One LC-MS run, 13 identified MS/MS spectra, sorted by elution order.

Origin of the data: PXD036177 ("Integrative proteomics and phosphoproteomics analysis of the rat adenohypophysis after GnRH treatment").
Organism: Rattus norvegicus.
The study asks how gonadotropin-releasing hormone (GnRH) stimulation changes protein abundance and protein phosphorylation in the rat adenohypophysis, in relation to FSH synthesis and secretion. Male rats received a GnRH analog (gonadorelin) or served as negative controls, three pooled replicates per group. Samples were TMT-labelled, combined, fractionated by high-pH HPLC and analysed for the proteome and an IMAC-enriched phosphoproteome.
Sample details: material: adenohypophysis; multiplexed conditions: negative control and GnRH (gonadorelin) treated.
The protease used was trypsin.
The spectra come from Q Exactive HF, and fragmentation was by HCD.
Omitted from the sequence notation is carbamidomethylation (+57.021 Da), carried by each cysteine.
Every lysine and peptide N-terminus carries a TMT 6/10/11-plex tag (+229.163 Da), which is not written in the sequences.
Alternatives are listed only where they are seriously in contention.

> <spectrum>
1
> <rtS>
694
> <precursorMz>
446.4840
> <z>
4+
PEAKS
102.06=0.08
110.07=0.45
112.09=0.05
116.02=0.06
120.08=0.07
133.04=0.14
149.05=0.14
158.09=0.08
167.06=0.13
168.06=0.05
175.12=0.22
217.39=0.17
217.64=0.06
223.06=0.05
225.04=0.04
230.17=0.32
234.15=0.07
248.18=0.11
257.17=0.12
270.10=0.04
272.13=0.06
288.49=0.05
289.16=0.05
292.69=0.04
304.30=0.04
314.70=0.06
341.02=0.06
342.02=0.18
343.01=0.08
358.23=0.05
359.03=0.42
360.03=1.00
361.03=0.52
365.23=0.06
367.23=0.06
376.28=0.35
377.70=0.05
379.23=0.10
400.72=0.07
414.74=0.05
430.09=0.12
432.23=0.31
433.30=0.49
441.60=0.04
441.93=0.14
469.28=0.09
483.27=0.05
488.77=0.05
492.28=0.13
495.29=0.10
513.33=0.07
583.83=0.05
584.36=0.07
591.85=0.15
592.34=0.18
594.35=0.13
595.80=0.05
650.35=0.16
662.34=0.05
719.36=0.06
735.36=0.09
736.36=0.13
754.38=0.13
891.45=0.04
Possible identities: {"QHVCHIEGCGK": "99%"}
PTMs: only the fixed ones
Explained intensity: 29%
Cleavages seen: 9 of 10
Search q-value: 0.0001
Fragment assignments:
376.28: y1
433.30: y2
650.35: y4
358.23: b1
495.29: b2
594.35: b3
754.38: b4
377.70: b4(2+)
891.45: b5
595.80: b8(2+)
102.06: imm(E)
110.07: imm(H)
133.04: imm(C(cam))
230.17: cleaved tag

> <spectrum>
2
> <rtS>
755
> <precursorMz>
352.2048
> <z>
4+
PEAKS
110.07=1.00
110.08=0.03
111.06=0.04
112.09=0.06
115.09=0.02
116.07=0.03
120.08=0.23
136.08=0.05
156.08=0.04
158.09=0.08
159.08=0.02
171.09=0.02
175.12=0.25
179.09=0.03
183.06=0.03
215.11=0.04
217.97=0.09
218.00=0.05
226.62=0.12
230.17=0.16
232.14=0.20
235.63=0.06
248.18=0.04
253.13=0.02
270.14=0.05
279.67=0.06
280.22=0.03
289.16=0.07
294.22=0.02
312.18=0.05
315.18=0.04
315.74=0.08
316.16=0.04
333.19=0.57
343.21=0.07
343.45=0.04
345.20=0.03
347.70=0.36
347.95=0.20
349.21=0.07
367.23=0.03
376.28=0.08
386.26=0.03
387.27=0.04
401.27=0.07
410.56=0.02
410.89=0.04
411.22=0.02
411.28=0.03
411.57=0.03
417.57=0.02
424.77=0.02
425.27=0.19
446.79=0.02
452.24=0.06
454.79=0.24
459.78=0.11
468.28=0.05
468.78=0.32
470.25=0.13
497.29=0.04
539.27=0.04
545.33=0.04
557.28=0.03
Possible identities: {"KDFSHTGR": "99%"}
PTMs: only the fixed ones
Explained intensity: 70%
Cleavages seen: 6 of 7
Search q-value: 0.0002
Fragment assignments:
175.12: y1
232.14: y2
333.19: y3
470.25: y4
235.63: y4(2+)
557.28: y5
294.22: b1(2+)
425.27: b3(2+)
468.78: b4(2+)
158.09: y1-NH3
215.11: y2-NH3
315.18: y3-H2O
316.16: y3-NH3
452.24: y4-H2O
226.62: y4-H2O(2+)
539.27: y5-H2O
270.14: y5-H2O(2+)
459.78: b4-H2O(2+)
347.70: p-H2O(4+)
159.08: internal TG
110.07: imm(H)
112.09: imm(R-NH3)
120.08: imm(F)
230.17: cleaved tag
347.95: p-H2O(4+) isotope

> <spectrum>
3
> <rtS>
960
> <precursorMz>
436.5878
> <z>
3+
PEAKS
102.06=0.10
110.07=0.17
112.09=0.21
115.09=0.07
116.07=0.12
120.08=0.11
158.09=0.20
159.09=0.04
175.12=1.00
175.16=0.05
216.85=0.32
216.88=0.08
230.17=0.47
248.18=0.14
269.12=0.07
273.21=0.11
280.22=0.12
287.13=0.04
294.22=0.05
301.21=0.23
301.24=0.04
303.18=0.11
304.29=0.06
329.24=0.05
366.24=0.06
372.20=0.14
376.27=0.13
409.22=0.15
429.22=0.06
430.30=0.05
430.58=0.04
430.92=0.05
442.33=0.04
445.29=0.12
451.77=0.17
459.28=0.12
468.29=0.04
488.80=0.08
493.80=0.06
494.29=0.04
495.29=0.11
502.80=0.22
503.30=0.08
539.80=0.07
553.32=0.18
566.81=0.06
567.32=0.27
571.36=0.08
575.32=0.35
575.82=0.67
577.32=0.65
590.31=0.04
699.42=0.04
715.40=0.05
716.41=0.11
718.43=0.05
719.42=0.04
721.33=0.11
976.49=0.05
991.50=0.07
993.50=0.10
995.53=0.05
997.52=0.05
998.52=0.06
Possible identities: {"KGSWSER": "95%"}
PTMs: only the fixed ones
Explained intensity: 35%
Cleavages seen: 5 of 6
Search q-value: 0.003
Fragment assignments:
175.12: y1
721.33: y6
294.22: b1(2+)
366.24: b3(2+)
459.28: b4(2+)
502.80: b5(2+)
567.32: b6(2+)
158.09: y1-NH3
287.13: y2-NH3
493.80: b5-H2O(2+)
494.29: b5-NH3(2+)
430.58: p-H2O(3+)
430.92: p-NH3(3+)
102.06: imm(E)
112.09: imm(R-NH3)
159.09: imm(W)
230.17: cleaved tag

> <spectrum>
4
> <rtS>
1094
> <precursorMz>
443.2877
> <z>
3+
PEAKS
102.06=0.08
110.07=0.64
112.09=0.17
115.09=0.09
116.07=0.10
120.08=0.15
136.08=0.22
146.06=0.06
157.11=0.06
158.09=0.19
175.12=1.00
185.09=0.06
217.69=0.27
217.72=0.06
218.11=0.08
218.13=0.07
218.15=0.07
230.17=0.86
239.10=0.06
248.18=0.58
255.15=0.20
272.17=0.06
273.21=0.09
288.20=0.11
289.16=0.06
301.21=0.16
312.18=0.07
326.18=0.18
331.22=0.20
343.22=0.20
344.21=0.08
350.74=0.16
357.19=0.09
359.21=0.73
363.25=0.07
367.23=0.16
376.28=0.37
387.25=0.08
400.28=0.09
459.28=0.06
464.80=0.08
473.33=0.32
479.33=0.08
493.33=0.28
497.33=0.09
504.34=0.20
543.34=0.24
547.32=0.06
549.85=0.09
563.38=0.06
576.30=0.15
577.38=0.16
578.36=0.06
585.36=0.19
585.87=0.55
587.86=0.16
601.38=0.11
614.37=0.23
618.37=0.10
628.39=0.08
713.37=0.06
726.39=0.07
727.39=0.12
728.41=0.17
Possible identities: {"AVVEKPAR": "98%"}
PTMs: only the fixed ones
Explained intensity: 33%
Cleavages seen: 5 of 7
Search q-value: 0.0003
Fragment assignments:
175.12: y1
343.22: y3
350.74: y4(2+)
464.80: y6(2+)
301.21: b1
400.28: b2
628.39: b4
493.33: b5(2+)
577.38: b7(2+)
157.11: y1-H2O
158.09: y1-NH3
326.18: y3-NH3
273.21: a1
102.06: imm(E)
112.09: imm(R-NH3)
230.17: cleaved tag

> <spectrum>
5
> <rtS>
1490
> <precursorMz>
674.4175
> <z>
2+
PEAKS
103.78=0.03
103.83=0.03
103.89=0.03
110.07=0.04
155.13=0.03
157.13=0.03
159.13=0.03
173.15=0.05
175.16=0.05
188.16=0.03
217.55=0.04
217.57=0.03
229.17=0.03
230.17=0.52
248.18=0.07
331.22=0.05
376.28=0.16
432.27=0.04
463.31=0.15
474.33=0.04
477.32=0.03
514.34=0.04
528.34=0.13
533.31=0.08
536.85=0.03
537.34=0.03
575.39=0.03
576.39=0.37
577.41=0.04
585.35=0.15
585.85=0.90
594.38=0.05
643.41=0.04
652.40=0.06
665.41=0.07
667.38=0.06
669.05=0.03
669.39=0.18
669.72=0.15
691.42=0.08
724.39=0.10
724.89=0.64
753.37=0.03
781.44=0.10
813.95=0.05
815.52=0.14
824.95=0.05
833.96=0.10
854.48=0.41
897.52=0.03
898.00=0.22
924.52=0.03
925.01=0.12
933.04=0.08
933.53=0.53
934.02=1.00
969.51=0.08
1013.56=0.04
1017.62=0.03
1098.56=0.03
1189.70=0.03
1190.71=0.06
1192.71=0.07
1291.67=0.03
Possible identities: {"TTTPLQTK": "90%"}
PTMs: only the fixed ones
Explained intensity: 19%
Cleavages seen: 5 of 7
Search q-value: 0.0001
Fragment assignments:
376.28: y1
477.32: y2
815.52: y5
1017.62: y7
331.22: b1
432.27: b2
533.31: b3
854.48: b6-NH3
665.41: p-H2O(2+)
230.17: cleaved tag

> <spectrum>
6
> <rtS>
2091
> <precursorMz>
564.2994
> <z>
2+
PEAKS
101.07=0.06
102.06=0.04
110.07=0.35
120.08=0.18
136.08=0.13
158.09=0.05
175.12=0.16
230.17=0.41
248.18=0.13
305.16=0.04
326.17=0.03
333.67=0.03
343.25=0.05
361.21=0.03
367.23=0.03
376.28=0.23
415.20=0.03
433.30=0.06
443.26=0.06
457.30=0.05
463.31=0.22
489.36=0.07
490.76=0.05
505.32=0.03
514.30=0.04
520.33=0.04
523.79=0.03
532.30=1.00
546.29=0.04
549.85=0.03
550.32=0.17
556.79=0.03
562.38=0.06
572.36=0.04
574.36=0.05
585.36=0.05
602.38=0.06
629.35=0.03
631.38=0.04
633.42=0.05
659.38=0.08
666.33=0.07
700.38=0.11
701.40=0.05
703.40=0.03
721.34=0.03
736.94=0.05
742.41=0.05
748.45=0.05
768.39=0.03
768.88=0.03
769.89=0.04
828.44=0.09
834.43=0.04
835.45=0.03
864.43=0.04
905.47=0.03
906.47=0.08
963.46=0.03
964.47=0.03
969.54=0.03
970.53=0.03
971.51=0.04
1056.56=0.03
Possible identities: {"MQGLM(+15.99)FR": "90%"}
PTMs: oxidation on M5
Explained intensity: 39%
Cleavages seen: 4 of 6
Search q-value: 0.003
Fragment assignments:
175.12: y1
361.21: b1
546.29: b3
659.38: b4
158.09: y1-NH3
305.16: y2-NH3
742.41: b5-CH4SO
631.38: a4
532.30: p-CH4SO(2+)
101.07: imm(Q)
120.08: imm(F)
230.17: cleaved tag
Likely also present: LNQDQLDAVSK (3+, m/z 563.66): y1 376.28, y2 463.31, y3 562.38, b3 585.36, y4 633.42, b4 700.38, b5 828.44, b7 1056.56

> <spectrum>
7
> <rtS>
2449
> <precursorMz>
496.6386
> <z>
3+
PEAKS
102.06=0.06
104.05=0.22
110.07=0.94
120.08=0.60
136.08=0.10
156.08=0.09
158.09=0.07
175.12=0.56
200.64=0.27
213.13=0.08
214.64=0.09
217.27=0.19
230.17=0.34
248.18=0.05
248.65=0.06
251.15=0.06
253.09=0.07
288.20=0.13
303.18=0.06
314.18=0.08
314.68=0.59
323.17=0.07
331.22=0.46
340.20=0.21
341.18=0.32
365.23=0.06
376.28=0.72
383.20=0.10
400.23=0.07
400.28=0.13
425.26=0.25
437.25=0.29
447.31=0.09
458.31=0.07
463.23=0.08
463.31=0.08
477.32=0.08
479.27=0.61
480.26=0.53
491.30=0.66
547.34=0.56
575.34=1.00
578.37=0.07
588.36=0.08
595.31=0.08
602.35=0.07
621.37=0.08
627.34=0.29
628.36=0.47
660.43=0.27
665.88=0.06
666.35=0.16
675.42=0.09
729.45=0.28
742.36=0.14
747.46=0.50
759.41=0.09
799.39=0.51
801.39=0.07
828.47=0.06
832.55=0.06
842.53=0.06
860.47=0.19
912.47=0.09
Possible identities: {"GLFISIHDK": "99%"}
PTMs: only the fixed ones
Explained intensity: 40%
Cleavages seen: 6 of 8
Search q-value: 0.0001
Fragment assignments:
376.28: y1
491.30: y2
628.36: y3
314.68: y3(2+)
547.34: b3
660.43: b4
747.46: b5
729.45: b5-H2O
842.53: b6-H2O
110.07: imm(H)
120.08: imm(F)
230.17: cleaved tag
Likely also present: TPFLGDMAHIR (3+, m/z 496.27): y1 175.12, y2 288.20, y3 425.26, b3 575.34, y5 627.34, y7 799.39, b6 860.47, y8 912.47

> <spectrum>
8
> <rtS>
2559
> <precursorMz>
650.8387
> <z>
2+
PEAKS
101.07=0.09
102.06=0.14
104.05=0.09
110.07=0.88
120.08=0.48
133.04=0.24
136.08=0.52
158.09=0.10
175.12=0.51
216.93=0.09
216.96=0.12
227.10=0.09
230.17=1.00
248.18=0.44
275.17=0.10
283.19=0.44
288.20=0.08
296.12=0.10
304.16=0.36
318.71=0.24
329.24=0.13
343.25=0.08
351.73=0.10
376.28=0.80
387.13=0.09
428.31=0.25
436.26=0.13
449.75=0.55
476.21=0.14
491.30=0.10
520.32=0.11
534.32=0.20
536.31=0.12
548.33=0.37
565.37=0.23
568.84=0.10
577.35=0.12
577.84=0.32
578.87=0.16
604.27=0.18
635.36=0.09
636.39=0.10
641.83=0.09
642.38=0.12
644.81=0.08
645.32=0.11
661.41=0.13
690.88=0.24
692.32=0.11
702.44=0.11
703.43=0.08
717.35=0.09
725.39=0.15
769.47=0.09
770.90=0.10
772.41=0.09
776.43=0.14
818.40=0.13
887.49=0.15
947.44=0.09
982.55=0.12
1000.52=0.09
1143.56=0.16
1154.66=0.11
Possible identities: {"SGEEFSFLR": "85%"}
PTMs: only the fixed ones
Explained intensity: 18%
Cleavages seen: 2 of 8
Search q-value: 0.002
Fragment assignments:
175.12: y1
288.20: y2
158.09: y1-NH3
641.83: p-H2O(2+)
102.06: imm(E)
120.08: imm(F)
230.17: cleaved tag

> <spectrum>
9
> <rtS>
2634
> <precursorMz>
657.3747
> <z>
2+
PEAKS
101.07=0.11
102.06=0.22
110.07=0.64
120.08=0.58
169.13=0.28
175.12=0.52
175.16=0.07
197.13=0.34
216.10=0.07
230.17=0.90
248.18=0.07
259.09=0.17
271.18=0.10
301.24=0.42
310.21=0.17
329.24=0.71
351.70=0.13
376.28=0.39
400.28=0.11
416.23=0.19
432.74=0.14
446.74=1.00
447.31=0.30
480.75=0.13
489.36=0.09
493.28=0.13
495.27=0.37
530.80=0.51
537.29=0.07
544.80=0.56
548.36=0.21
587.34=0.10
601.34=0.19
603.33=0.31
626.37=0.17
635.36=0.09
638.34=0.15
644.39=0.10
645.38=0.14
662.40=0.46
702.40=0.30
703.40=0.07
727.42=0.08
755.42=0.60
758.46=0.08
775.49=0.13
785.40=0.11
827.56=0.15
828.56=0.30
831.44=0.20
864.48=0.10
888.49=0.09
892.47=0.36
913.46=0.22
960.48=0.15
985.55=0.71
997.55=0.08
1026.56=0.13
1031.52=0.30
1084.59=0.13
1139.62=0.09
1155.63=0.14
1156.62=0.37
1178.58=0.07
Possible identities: {"SGYTFQLLR": "90%"}
PTMs: only the fixed ones
Explained intensity: 19%
Cleavages seen: 7 of 8
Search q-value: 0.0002
Fragment assignments:
175.12: y1
997.55: y8
537.29: b3
638.34: b4
785.40: b5
913.46: b6
1026.56: b7
1139.62: b8
271.18: y2-NH3
101.07: imm(Q)
120.08: imm(F)
230.17: cleaved tag

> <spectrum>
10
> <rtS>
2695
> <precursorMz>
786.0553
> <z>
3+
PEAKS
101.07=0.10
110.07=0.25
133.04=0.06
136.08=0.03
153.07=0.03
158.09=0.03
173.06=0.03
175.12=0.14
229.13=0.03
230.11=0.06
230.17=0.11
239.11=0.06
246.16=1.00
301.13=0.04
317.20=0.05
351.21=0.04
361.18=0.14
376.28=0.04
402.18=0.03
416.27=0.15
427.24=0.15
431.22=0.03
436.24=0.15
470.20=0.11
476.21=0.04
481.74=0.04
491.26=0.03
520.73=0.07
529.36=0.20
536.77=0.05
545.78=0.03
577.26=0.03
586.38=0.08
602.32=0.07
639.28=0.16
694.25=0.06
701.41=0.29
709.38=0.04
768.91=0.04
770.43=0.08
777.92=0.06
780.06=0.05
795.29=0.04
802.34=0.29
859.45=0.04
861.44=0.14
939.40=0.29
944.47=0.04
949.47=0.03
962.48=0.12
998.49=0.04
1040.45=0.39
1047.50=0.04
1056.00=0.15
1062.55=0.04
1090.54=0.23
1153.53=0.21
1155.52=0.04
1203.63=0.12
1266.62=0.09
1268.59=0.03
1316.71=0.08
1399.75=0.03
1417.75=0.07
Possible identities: {"SVIGDCTQLLTHYYDDAR": "99%"}
PTMs: only the fixed ones
Explained intensity: 85%
Cleavages seen: 17 of 17
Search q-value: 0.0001
Fragment assignments:
175.12: y1
246.16: y2
361.18: y3
476.21: y4
639.28: y5
802.34: y6
939.40: y7
470.20: y7(2+)
1040.45: y8
520.73: y8(2+)
1153.53: y9
1266.62: y10
317.20: b1
416.27: b2
529.36: b3
586.38: b4
701.41: b5
861.44: b6
962.48: b7
1090.54: b8
1203.63: b9
1316.71: b10
1417.75: b11
777.92: b12(2+)
859.45: b13(2+)
998.49: b15(2+)
1056.00: b16(2+)
158.09: y1-NH3
229.13: y2-NH3
944.47: b7-H2O
1399.75: b11-H2O
768.91: b12-H2O(2+)
1047.50: b16-NH3(2+)
780.06: p-H2O(3+)
173.06: internal GD
230.11: internal TQ
239.11: internal TH
301.13: internal HY
402.18: internal THY
101.07: imm(Q)
110.07: imm(H)
133.04: imm(C(cam))
136.08: imm(Y)
230.17: cleaved tag

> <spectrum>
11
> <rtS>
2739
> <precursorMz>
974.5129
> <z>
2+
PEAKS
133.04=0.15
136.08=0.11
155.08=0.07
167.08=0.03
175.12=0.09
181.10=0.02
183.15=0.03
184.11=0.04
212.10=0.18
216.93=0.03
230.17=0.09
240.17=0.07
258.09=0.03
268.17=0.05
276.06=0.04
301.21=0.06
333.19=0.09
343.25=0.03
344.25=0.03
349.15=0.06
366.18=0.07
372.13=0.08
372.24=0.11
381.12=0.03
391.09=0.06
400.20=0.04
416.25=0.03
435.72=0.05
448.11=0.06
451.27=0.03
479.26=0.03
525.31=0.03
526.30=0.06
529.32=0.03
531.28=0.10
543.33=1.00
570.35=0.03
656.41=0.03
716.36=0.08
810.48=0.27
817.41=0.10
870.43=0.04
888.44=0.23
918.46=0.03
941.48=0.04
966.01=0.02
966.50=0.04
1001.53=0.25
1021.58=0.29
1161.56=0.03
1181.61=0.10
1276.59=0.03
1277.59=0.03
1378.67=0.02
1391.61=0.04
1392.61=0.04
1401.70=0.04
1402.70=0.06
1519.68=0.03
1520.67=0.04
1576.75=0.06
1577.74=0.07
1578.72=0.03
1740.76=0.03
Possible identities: {"AAPTPGIFSFQPESNR": "90%"}
PTMs: only the fixed ones
Explained intensity: 8%
Cleavages seen: 4 of 15
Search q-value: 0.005
Fragment assignments:
175.12: y1
1378.67: y12
301.21: b1
372.24: b2
570.35: b4
344.25: a2
230.17: cleaved tag
Likely also present: WDGQTAICDDGAGYCPNPGIPIGTR (3+, m/z 974.13): y3 333.19, b2 531.28, y5 543.33, y6 656.41, b4 716.36, y8 810.48, b5 817.41, b6 888.44, b7 1001.53, y10 1021.58, b8 1161.56, y11 1181.61, b9 1276.59, b10 1391.61, y13 1401.70, b12 1519.68

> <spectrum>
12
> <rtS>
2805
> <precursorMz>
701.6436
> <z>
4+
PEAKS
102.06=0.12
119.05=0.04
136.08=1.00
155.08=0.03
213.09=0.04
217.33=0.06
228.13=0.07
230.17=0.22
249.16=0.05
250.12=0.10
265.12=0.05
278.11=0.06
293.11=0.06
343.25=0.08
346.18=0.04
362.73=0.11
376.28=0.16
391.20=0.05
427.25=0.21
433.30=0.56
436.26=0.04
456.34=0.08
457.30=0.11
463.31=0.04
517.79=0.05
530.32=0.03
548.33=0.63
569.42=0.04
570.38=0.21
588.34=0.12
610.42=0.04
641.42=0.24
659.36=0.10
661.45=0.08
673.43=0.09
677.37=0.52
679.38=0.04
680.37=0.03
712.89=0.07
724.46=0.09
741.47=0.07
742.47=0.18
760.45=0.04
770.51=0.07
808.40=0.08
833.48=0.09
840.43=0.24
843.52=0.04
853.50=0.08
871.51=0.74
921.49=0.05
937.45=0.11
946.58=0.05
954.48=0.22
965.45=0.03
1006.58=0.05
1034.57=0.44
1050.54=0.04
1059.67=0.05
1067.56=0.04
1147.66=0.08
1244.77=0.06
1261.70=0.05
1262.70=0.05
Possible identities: {"TFNSELYSLNDYKPPISK": "90%"}
PTMs: only the fixed ones
Explained intensity: 20%
Cleavages seen: 6 of 17
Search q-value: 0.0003
Fragment assignments:
376.28: y1
463.31: y2
770.51: y5
760.45: y9(2+)
808.40: b5
921.49: b6
102.06: imm(E)
136.08: imm(Y)
230.17: cleaved tag

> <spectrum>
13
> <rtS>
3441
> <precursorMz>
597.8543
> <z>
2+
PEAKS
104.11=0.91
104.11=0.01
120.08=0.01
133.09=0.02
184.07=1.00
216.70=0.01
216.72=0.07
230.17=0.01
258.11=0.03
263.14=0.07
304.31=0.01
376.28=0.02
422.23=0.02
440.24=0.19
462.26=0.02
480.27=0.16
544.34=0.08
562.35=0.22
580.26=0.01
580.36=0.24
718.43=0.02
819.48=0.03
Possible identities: {"LFLDTLPF": "90%"}
PTMs: only the fixed ones
Explained intensity: 4%
Cleavages seen: 3 of 7
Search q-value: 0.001
Fragment assignments:
263.14: y2
718.43: b4
819.48: b5
120.08: imm(F)
230.17: cleaved tag